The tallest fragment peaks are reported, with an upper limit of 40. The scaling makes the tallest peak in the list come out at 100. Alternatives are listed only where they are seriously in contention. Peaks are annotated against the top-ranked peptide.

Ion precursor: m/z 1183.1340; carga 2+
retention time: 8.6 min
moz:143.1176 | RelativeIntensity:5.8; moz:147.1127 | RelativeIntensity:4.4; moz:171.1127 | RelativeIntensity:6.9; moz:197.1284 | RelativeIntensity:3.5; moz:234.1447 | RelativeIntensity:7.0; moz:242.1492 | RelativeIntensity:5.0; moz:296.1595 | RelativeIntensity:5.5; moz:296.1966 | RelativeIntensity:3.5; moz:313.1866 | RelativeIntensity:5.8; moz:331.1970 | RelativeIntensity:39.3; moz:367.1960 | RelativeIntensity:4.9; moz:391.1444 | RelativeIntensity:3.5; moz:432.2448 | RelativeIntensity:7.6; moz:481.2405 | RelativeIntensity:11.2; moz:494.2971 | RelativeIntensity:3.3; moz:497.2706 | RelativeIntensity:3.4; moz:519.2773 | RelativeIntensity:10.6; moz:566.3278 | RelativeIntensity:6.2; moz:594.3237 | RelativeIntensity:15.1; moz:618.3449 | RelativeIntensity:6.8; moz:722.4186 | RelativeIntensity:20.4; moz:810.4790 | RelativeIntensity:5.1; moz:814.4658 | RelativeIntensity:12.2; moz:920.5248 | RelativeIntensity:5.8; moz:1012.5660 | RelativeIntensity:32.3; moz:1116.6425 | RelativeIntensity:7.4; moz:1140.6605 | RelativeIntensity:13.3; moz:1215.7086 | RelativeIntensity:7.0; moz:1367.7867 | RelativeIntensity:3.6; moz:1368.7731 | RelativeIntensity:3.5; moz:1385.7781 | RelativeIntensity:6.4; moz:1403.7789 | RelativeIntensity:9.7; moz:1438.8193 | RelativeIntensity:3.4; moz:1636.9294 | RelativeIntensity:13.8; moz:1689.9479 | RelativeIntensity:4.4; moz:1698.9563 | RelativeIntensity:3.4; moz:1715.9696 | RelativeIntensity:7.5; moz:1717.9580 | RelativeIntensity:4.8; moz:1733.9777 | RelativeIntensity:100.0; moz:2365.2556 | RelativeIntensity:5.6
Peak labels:
147.1127 → y1
234.1447 → y2
331.1970 → y3
432.2448 → y4
519.2773 → y5
618.3449 → y6
814.4658 → y8
1012.5660 → y10
1140.6605 → y11
1367.7867 → y13
1438.8193 → y14
1636.9294 → y16
1733.9777 → y17
171.1127 → b2
242.1492 → b3
313.1866 → y3-H2O
1715.9696 → y17-H2O
143.1176 → a2
2365.2556 → precursor
197.1284 → internal-PV
296.1595 → internal-PPT
296.1966 → internal-PVV
367.1960 → internal-PPTA
391.1444 → internal-STSD
481.2405 → internal-PPTAN
494.2971 → internal-PTPVV
497.2706 → internal-PTANI
594.3237 → internal-PPTANI
Candidate: GIASTSDPPTANIKPTPVVSTPSK
Certainty: 0.99
Mods: none
Chemical formula: C103H173N27O36
Mass error: -0.1 ppm
Bonds covered: 15 of 23
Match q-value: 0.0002
Residues the ladder does not order: G1-I2, S4-D7, P9-T10, N12-I13, P15-T16, P17-V18

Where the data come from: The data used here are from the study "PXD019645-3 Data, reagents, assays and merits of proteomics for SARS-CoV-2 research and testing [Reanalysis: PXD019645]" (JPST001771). Sample conditions: material: cells. Enzymatic digestion was performed using trypsin. Recorded on Orbitrap Fusion Lumos.